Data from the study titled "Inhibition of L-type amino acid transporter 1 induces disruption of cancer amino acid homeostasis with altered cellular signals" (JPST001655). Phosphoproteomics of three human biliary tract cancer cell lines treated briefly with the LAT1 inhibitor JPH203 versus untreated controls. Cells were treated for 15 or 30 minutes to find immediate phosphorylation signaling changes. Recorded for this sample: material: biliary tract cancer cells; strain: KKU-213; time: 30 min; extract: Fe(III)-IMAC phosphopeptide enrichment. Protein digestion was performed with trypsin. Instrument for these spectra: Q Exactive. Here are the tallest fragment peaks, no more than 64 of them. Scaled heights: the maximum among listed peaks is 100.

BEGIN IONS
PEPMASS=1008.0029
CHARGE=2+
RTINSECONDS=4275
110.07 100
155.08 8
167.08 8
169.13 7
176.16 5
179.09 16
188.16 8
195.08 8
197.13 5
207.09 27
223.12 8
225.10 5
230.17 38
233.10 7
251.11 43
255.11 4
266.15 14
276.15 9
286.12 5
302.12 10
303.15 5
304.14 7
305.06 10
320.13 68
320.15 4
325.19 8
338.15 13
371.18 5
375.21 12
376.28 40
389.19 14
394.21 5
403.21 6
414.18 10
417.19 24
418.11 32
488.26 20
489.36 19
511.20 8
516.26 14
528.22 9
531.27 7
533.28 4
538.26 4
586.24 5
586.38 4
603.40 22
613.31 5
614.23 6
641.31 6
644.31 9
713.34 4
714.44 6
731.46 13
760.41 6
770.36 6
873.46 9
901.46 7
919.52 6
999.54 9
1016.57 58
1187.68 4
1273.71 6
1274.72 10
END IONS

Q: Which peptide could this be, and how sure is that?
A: (+42.01)-AHS(+79.97)PVQSGLPGMQNLK(+229.16) - very strong

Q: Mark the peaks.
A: [(110.07, "Imm-H"), (155.08, "int PG"), (169.13, "int PV-CO"), (197.13, "int PV"), (223.12, "a2+"), (230.17, "whole tag"), (233.10, "b2-H2O+"), (251.11, "b2+"), (286.12, "int PGM"), (305.06, "int HS(+79.97)"), (320.13, "b3-H3PO4+"), (325.19, "int PVQ"), (376.28, "y1+"), (414.18, "int PGMQ"), (417.19, "b4-H3PO4+"), (418.11, "b3+"), (489.36, "y2+"), (516.26, "b5-H3PO4+"), (528.22, "int PGMQN"), (586.24, "a5+"), (586.38, "y3-NH3+"), (603.40, "y3+"), (614.23, "b5+"), (641.31, "int PGMQNL"), (644.31, "b6-H3PO4+"), (714.44, "y4-NH3+"), (731.46, "y4+"), (901.46, "b9-H3PO4+"), (919.52, "y6+"), (999.54, "y7-NH3+"), (1016.57, "y7+"), (1273.71, "y10+")]